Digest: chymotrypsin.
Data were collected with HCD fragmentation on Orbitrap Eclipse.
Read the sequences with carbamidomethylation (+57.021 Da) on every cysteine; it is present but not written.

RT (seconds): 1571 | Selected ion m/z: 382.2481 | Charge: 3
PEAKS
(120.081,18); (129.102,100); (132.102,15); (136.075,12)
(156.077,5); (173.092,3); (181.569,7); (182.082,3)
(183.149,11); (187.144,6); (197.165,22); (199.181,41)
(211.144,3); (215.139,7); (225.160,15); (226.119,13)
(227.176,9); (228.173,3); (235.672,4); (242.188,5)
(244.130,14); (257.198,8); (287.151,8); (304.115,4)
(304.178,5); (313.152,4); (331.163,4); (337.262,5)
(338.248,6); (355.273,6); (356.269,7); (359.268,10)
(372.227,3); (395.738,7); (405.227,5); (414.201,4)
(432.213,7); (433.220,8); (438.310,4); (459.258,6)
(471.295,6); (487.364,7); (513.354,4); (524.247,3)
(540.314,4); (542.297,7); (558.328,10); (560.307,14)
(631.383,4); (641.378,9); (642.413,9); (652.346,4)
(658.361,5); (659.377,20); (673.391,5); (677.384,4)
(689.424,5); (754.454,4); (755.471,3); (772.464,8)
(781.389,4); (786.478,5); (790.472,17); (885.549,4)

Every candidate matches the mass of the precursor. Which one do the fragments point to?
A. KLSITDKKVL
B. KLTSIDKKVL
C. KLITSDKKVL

Candidate C: KLITSDKKVL. In terms of matched b and y ions, the counts are 5 for A, 5 for B and 9 for C.

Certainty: 99%
Labelled peaks: [(132.102, "y1"), (225.160, "b2-NH3"), (235.672, "y4-NH3^2+"), (242.188, "b2"), (304.115, "int(TSD)"), (313.152, "int(SDK-H2O)"), (331.163, "int(SDK)"), (337.262, "b3-H2O"), (338.248, "b3-NH3"), (355.273, "b3"), (356.269, "int(KKV)"), (359.268, "y3"), (372.227, "int(DKK)"), (395.738, "y7^2+"), (432.213, "int(TSDK)"), (438.310, "b4-H2O"), (459.258, "int(SDKK)"), (471.295, "int(DKKV)"), (487.364, "y4"), (689.424, "y6"), (772.464, "y7-H2O"), (786.478, "b7"), (790.472, "y7"), (885.549, "y8-H2O")]